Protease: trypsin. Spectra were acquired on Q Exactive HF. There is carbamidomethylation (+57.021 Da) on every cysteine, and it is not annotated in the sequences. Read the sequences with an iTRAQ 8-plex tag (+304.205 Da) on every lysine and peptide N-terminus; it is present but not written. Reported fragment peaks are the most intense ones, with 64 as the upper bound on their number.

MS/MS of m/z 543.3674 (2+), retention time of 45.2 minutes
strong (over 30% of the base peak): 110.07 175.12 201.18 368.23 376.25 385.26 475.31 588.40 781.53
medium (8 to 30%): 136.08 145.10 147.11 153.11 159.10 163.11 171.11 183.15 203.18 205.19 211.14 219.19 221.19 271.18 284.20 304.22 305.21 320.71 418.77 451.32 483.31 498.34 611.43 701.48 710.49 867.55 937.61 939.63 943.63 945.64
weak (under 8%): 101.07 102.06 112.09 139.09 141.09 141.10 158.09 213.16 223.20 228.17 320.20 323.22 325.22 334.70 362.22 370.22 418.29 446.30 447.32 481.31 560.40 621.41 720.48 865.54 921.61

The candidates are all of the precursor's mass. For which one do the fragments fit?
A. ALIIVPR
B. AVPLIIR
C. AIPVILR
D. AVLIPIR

(D)
Matches among the b and y ions: 3 for A, 5 for B, 3 for C and 9 for D.

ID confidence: 95%
Annotation: 112.09 [immonium R-NH3], 158.09 [y1-NH3], 175.12 [y1], 271.18 [y2-NH3], 368.23 [y3-NH3], 376.25 [b1], 385.26 [y3], 447.32 [a2], 475.31 [b2], 481.31 [y4-NH3], 498.34 [y4], 560.40 [a3], 588.40 [b3], 611.43 [y5], 701.48 [b4], 710.49 [y6]